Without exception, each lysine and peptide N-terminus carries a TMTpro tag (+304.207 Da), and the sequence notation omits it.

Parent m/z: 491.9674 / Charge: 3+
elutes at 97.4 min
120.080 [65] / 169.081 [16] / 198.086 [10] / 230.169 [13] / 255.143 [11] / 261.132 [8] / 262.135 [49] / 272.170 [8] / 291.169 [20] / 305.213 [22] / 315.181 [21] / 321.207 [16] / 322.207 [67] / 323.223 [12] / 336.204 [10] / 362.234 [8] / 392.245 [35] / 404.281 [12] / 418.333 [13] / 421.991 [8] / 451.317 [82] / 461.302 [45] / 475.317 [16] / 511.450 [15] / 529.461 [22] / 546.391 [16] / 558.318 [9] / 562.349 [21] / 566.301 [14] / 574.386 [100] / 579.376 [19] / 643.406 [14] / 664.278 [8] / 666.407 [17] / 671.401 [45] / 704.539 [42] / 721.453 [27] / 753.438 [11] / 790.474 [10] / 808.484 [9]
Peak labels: y1 = 451.317, y2 = 579.376, y3 = 666.407, y4 = 753.438, b1 = 404.281, b2 = 461.302, b3 = 574.386, b4 = 721.453, b5 = 808.484, y2-NH3 = 562.349, b5-H2O = 790.474, a3 = 546.391, Imm-F = 120.080, whole tag = 305.213
Suggested sequence: VGLFSSQK - 0.99
Modifications: only the fixed ones | Chemical formula: C55[13C]14H114N12[15N]4O18 | Calculated monoisotopic mass: 1472.8848 Da | Error: -3.0 ppm | Share of listed intensity explained: 47% | Cleavages seen: 7 of 7 | Observed mass: 1472.880 Da | Order taken from the database: none

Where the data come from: Conditions of this sample: fraction: 5. Digested with trypsin. Spectra were acquired by HCD fragmentation.